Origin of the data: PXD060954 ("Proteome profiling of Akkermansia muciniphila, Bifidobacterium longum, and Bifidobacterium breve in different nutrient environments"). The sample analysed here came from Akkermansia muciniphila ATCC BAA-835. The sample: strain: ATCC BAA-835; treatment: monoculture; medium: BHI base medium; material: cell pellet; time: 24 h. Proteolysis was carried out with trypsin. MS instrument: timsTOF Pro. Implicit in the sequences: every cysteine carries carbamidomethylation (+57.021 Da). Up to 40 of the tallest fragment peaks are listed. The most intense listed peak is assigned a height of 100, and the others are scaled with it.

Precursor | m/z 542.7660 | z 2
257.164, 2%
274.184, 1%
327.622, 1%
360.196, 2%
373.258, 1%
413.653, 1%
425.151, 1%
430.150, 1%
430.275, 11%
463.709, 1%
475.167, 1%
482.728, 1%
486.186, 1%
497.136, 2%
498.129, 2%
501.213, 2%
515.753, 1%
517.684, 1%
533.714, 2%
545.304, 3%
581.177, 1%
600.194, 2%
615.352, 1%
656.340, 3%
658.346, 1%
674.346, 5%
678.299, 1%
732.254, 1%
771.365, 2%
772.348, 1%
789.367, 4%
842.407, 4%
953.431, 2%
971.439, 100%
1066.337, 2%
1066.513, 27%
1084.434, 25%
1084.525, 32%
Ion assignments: 274.18 (y2) | 373.26 (y3) | 430.28 (y4) | 545.30 (y5) | 674.35 (y6) | 789.37 (y7) | 971.44 (y9) | 257.16 (y2-NH3) | 656.34 (y6-H2O) | 771.37 (y7-H2O) | 772.35 (y7-NH3) | 842.41 (y8-H2O) | 953.43 (y9-H2O) | 1084.53 (parent)
Best hit: IQ[Ammonia-loss]ADEDGVVR
P(correct): 75%
Other candidates: something unlisted [25%]
Measured neutral mass: 1083.517 Da